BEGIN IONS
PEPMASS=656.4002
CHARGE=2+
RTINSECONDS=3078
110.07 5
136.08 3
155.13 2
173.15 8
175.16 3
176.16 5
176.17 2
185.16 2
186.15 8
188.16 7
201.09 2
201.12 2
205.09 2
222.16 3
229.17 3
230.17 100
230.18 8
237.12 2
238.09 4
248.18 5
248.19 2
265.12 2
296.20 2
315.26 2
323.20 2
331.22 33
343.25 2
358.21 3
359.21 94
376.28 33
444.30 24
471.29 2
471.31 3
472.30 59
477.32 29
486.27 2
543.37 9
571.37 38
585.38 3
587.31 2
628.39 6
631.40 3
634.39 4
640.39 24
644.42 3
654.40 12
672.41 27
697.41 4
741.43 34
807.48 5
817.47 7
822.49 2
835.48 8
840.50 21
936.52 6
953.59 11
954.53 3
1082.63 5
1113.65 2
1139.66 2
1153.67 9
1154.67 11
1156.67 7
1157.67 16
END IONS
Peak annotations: y1 +K(tmt) (376.28), y2 +T (477.32), y3 +Y (640.39), y4 +T (741.43), y5 +V (840.50), y6 +I (953.59), b1 +(tmt)-E (359.21), b2 +I (472.30), b3 +V (571.37), b4 +T (672.41), b5 +Y (835.48), b6 +T (936.52), y5-H2O (822.49), b4-H2O (654.40), b5-H2O (817.47), a1 (331.22), a2 (444.30), a3 (543.37), a4 (644.42), a5 (807.48), internal VT (201.12), internal TY-CO (237.12), internal TY (265.12), imm(Y) (136.08), intact tag (230.17)
First choice: (tmt)-EIVTYTK(tmt) - 0.99
PTMs: a TMT 6/10/11-plex tag on the N-terminus and a TMT 6/10/11-plex tag on K7; Molecular formula: C55[13C]8H104N10[15N]2O17; Theoretical neutral mass: 1310.7851 Da; Backbone bonds with an ion: 6 of 6; Protein match: Cytoplasmic dynein 1 intermediate chain 2 (DYNC1I2, Q13409); Residues: 152-158; Order taken from the database: none

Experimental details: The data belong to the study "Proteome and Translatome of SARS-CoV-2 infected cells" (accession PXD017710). Sampled organism(s): Homo sapiens. The sample: run type: fraction series; material: cells; fraction: 5. Cleavage enzyme: trypsin. For these measurements the instrument was Q Exactive HF and fragmentation was done by HCD.